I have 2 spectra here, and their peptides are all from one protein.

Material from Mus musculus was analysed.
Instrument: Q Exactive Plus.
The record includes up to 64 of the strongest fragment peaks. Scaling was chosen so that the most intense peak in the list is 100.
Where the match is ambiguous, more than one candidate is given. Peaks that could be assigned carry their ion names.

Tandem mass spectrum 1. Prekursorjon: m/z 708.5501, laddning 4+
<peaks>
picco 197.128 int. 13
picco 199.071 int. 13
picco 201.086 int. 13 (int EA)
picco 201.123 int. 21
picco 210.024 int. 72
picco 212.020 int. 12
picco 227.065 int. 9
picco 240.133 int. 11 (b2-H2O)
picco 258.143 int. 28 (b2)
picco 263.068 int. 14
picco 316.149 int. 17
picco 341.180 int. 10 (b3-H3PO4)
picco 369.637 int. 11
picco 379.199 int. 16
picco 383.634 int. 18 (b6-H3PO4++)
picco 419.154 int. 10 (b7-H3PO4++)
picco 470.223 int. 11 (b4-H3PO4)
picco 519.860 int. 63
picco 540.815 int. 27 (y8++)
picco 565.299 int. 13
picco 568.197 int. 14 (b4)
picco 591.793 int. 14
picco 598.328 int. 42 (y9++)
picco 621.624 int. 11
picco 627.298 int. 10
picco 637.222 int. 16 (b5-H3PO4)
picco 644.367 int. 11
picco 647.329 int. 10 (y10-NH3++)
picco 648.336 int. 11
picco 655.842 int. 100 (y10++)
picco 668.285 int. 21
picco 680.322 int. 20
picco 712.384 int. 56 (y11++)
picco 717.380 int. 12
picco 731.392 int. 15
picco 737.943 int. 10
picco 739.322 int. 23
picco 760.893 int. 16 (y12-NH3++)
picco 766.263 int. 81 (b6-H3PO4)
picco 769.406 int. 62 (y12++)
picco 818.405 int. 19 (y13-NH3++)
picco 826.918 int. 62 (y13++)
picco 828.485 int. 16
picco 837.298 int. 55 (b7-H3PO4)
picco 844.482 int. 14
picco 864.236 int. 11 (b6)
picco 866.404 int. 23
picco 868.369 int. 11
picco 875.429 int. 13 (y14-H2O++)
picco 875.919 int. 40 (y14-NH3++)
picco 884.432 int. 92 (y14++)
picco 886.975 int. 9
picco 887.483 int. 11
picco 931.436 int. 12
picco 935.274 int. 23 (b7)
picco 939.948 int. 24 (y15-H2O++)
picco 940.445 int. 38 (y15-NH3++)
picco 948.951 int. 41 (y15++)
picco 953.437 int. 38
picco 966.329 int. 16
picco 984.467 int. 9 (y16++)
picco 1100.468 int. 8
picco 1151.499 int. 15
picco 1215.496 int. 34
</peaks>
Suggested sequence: KET[+79.9663]ES[+79.9663]EAEDDNLDDLERHLREK
Est. probability: 0.99

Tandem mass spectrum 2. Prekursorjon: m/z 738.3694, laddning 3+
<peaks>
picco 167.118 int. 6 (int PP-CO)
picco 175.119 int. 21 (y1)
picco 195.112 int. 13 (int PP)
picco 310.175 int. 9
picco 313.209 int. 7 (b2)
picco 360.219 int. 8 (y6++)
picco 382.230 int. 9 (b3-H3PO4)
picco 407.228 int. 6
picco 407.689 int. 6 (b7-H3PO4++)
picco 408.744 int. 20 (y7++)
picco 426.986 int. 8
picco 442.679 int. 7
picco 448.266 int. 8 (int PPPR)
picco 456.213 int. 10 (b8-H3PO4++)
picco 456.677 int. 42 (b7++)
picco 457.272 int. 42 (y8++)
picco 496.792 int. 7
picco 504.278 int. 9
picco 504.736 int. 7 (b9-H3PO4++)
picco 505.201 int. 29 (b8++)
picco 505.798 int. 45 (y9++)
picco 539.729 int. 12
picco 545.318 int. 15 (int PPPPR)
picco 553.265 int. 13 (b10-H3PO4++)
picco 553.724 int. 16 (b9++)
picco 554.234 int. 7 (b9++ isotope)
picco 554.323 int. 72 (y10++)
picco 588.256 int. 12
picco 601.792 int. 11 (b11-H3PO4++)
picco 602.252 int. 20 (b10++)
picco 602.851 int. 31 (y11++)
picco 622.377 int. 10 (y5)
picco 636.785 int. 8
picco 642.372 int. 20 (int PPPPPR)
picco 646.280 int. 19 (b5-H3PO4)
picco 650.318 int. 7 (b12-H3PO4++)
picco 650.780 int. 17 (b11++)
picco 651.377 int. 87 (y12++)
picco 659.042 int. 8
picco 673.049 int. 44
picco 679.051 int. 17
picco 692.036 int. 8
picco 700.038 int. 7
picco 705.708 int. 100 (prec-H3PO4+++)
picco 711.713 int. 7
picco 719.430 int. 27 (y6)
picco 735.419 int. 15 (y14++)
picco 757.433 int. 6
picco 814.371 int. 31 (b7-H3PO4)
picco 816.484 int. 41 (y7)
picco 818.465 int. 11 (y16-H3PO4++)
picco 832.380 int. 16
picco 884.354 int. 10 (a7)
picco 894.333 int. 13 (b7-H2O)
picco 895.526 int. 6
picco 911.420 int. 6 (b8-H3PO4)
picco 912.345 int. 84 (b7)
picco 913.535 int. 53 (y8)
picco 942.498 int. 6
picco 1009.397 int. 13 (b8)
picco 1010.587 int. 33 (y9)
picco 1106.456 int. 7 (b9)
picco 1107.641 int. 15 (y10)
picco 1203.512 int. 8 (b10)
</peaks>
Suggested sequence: RRS[+79.9663]PS[+79.9663]PAPPPPPPPPPPRR
Est. probability: 0.99

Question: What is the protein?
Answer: Serine/arginine repetitive matrix protein 1 (Srrm1, Q52KI8).

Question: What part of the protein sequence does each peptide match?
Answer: RRSPSPAPPPPPPPPPPRR (570-588), KETESEAEDDNLDDLERHLREK (911-932).

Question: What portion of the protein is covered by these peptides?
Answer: The sequence coverage is 41 of 946 residues, equal to 4%.